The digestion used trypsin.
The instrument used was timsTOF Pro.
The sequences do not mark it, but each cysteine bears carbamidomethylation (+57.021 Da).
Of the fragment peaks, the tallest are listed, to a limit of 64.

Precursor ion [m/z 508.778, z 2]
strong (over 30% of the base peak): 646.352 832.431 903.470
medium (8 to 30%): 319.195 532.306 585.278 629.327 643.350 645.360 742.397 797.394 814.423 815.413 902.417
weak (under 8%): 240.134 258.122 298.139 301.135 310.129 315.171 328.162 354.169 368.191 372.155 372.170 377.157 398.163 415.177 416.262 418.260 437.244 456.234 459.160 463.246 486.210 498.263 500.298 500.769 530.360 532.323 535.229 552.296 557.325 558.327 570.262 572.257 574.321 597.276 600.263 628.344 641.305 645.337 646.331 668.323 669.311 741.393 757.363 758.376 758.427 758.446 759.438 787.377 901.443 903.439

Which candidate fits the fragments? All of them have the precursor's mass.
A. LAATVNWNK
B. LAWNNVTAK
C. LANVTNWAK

LAWNNVTAK, option B.

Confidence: secure
Fragment annotation: y6 (646.35) | y7 (832.43) | y8 (903.47) | y5 (532.31) | y7-NH3 (815.41) | y3 (319.20) | y6-NH3 (629.33) | y7-H2O (814.42) | y6-NH3^2 (315.17) | int(NNV) (328.16) | y4 (418.26) | int(AW) (258.12) | int(AWNN) (486.21) | y6-H2O (628.34)